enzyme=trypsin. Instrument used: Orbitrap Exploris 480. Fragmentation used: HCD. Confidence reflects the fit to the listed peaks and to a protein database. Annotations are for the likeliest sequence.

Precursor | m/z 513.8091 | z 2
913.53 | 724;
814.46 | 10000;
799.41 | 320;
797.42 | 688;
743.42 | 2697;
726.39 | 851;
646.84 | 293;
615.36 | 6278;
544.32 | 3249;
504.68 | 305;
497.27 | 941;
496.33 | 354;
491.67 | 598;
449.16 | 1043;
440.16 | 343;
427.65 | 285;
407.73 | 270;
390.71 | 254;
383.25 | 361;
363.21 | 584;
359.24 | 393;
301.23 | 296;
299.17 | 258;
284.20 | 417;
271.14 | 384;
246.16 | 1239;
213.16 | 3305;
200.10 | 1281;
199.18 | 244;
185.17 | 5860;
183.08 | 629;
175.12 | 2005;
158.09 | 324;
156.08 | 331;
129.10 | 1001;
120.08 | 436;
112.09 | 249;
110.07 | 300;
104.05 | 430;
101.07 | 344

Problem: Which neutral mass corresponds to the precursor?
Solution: Neutral mass: 1025.604 Da; formula: (m/z − 1.00728) × 2.

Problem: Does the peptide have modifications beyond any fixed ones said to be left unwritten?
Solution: None to report.

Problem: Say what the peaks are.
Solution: 175.12 is y_1 +R, 246.16 is y_2 +A, 359.24 is y_3 +L, 544.32 is y_5 +GQ, 615.36 is y_6 +A, 743.42 is y_7 +Q, 814.46 is y_8 +A, 407.73 is y_8++, 913.53 is y_9 +V, 213.16 is b_2 +LV, 284.20 is b_3 +A, 158.09 is y_1-NH3, 726.39 is y_7-NH3, 797.42 is y_8-NH3, 185.17 is a_2, 200.10 is internal AQ, 271.14 is internal AQA, 299.17 is internal VAQ, 101.07 is imm. Q, 112.09 is imm. R-NH3

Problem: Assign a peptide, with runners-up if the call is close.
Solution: LVAQAGQLAR (confidence 99%)

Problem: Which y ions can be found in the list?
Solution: y1, y2, y3, y5, y6, y7, y8 and y9.

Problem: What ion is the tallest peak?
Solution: The ion observed at m/z 814.46 is y_8. It represents the last 8 residues (AQAGQLAR), charge 1+.